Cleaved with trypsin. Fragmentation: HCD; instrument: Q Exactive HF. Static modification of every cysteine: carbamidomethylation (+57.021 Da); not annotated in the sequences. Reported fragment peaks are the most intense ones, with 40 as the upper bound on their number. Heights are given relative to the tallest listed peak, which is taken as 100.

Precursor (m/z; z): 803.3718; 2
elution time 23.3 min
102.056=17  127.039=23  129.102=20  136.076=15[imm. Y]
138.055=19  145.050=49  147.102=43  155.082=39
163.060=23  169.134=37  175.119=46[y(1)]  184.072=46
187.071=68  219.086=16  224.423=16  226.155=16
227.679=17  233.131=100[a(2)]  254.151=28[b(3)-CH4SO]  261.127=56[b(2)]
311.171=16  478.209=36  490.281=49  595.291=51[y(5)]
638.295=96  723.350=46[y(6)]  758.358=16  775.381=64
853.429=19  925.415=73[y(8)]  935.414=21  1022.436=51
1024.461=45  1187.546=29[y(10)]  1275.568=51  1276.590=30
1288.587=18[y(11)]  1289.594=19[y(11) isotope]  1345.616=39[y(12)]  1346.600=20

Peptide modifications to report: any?
The answer is yes: oxidation on M1.

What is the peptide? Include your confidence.
1. M(ox)LGTYVSDQPHADR	0.99

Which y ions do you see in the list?
y1, y5, y6, y8, y10, y11 and y12.